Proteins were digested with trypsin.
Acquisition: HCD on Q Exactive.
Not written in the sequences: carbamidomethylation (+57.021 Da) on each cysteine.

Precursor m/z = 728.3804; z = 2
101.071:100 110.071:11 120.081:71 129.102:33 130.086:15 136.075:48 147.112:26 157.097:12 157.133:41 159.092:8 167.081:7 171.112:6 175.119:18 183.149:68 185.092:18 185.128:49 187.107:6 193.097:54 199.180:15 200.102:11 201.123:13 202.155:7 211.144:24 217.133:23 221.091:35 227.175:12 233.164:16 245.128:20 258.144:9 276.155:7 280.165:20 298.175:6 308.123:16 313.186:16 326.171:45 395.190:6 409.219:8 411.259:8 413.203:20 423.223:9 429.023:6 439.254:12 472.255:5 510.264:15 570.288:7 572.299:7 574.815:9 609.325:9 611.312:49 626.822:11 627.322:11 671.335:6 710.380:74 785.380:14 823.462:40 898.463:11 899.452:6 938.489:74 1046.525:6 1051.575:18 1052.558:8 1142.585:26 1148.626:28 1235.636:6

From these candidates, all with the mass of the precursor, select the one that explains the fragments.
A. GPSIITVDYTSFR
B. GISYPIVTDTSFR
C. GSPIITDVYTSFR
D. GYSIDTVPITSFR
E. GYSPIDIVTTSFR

E, sequence GYSPIDIVTTSFR. Match counts for b and y ions: 3 for A, 7 for B, 3 for C, 7 for D and 12 for E.

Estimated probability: 0.99
Annotation: 120.081 imm. F, 136.075 imm. Y, 157.097 internal-SP-CO, 167.081 internal-SP-H2O, 175.119 y1, 183.149 internal-PI-CO, 185.092 internal-SP, 193.097 a2, 201.123 internal-VT, 211.144 internal-PI, 221.091 b2, 280.165 internal-SPI-H2O, 298.175 internal-SPI, 308.123 b3, 326.171 internal-PID, 409.219 y3, 413.203 internal-SPID, 439.254 internal-PIDI, 510.264 y4, 574.815 y10++, 609.325 y11-H2O++, 611.312 y5, 710.380 y6, 823.462 y7, 938.489 y8, 1051.575 y9, 1148.626 y10